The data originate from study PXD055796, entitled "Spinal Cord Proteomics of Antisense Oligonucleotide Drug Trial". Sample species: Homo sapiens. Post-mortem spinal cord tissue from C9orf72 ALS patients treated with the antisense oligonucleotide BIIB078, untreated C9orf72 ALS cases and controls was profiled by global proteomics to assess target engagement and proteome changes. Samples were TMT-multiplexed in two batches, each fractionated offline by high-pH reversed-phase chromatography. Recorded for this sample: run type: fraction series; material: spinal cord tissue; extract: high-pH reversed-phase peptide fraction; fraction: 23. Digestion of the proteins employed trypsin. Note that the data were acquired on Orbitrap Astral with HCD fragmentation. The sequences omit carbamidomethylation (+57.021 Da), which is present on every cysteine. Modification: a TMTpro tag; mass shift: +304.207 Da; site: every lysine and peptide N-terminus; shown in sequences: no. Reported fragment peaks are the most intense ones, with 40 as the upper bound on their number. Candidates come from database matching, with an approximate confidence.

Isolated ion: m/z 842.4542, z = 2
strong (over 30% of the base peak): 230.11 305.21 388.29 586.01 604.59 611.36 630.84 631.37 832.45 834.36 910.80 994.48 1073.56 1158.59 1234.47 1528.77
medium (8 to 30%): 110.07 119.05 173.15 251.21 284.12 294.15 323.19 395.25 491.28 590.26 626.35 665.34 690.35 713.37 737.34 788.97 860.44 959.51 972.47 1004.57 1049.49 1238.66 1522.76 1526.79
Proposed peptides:
  TGYSFVNCK - 0.90
Elemental formula: C63[13C]14H120N14[15N]4O21S
Mass error: -0.5 ppm
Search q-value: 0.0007
Protein: Elongation factor Ts, mitochondrial (TSFM, P43897)
Position in protein: 57-65
Organism: Homo sapiens
Order not fixed by the main ion series: T1-Y3, C8-K9
Peaks accounted for: cleaved tag 305.21, a_5+ 832.45, b_7+ 1073.56, b_3+ 626.35, b_4+ 713.37, b_5+ 860.44, b_6+ 959.51